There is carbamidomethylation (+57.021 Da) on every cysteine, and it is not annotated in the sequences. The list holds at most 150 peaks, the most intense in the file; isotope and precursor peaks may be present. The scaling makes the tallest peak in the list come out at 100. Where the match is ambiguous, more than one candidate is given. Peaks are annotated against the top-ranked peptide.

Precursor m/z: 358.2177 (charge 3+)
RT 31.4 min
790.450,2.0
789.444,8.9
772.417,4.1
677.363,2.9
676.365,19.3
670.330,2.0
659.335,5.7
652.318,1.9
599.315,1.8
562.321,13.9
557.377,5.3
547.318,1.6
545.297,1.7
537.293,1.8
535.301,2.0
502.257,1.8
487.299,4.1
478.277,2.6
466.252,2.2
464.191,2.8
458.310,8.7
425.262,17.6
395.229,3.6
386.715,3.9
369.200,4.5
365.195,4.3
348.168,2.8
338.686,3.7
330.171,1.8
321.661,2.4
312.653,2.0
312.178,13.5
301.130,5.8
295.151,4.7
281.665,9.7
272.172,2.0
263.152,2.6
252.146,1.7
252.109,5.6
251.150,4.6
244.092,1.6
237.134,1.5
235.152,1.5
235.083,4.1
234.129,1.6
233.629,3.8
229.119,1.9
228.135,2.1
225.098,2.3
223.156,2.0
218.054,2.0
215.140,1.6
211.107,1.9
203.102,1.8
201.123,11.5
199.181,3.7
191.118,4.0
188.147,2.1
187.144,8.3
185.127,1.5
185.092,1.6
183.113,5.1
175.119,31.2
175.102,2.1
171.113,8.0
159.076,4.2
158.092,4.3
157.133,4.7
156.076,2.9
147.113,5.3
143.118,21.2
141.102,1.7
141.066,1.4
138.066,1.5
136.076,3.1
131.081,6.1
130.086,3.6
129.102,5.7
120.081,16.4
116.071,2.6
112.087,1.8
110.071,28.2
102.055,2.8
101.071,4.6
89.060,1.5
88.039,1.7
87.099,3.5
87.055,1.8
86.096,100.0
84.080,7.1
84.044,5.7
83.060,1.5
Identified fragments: 175.119: y(1) +R, 312.178: y(2) +H, 425.262: y(3) +L, 562.321: y(4) +H, 281.665: y(4)^2, 676.365: y(5) +N, 338.686: y(5)^2, 789.444: y(6) +L, 395.229: y(6)^2, 171.113: b(2) +LG, 158.092: y(1)-NH3, 295.151: y(2)-NH3, 545.297: y(4)-NH3, 659.335: y(5)-NH3, 330.171: y(5)-NH3^2, 772.417: y(6)-NH3, 386.715: y(6)-NH3^2, 143.118: a(2), 223.156: int. HL-CO, 228.135: int. LN, 251.150: int. HL, 252.109: int. NH, 365.195: int. LNH, 478.277: int. LLNH, 86.096: L/I immonium, 87.055: N immonium, 110.071: H immonium, 112.087: R-NH3 immonium, 87.099: L/I immonium iso1, 677.363: y(5) iso1, 790.450: y(6) iso1
Top candidate: LGLLNHLHR
Estimated probability: 99%
PTMs: none
Formula: C48H81N17O11
Calculated mass: 1071.6301 Da
Precursor mass error: +1.0 ppm
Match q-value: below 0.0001
Species: Toxoplasma gondii

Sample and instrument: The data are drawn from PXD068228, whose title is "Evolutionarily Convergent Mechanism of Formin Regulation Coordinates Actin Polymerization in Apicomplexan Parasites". This sample is of Toxoplasma gondii ME49 origin. Digestion: trypsin. MS used: Orbitrap Eclipse.